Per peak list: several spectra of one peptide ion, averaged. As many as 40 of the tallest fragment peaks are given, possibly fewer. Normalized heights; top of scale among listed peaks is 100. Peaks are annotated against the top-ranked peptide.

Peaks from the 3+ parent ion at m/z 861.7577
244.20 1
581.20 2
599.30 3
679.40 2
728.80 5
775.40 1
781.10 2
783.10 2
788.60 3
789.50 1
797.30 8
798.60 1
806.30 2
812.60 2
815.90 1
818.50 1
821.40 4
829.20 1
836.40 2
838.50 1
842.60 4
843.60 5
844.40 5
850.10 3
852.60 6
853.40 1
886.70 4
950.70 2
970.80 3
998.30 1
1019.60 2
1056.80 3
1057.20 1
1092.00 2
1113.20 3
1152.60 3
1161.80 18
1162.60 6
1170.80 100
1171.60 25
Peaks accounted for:
mz,ion
1092.00,y18++
1019.60,b9
886.70,b15++
1113.20,b19++
1170.80,b20++
1161.80,b20-H2O++
ID: ASLEHQSHEFHSHEDKLVLDPK
Match probability: 0.90
Calculated monoisotopic mass: 2582.2514 Da | Cleavages seen: 5 of 21 | Taxon: Rattus norvegicus | Residues whose order the peaks leave open: A1-E4, H5-E9, F10-D15, K16-L19, P21-K22

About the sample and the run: The sample under study is from Rattus norvegicus. Acquired with CID fragmentation. Fragments were measured at unit resolution, so match them within 0.5 m/z.